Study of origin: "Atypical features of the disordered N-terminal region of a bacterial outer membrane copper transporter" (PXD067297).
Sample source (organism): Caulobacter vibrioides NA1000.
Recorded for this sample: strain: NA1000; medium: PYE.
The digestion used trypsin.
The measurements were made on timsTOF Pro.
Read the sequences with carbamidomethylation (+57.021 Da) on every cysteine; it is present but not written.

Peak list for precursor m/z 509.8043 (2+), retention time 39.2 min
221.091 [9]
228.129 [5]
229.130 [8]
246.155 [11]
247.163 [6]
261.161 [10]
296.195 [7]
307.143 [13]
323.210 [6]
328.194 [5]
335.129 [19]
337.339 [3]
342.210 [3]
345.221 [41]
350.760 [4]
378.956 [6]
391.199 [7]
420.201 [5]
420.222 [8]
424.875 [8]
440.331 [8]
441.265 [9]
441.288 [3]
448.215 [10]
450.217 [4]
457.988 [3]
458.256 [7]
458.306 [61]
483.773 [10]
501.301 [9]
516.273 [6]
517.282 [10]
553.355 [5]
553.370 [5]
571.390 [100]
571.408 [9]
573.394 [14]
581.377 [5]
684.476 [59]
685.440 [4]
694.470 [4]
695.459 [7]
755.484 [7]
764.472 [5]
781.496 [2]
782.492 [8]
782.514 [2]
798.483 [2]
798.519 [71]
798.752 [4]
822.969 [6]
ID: GYNLILVAR (firm, 99%)
Mods: none
Elemental formula: C47H79N13O12
Monoisotopic mass: 1017.5971 Da
Precursor error: -3.0 ppm
Matched intensity: 66%
Cleavages seen: 6 of 8
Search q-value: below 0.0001
Source protein: Short chain dehydrogenase (CCNA_02422, A0A0H3CAL7)
Residues: 37-45
Order not fixed by the main ion series: G1-Y2, A8-R9
Ions assigned:
y2 246.155
y3 345.221
y4 458.306
y5 571.390
y6 684.476
y7 798.519
b2 221.091
b3 335.129
b4 448.215
y2-NH3 229.130
y3-NH3 328.194
y4-NH3 441.288
y7-NH3 781.496
a3 307.143
a4 420.222
internal YNL 391.199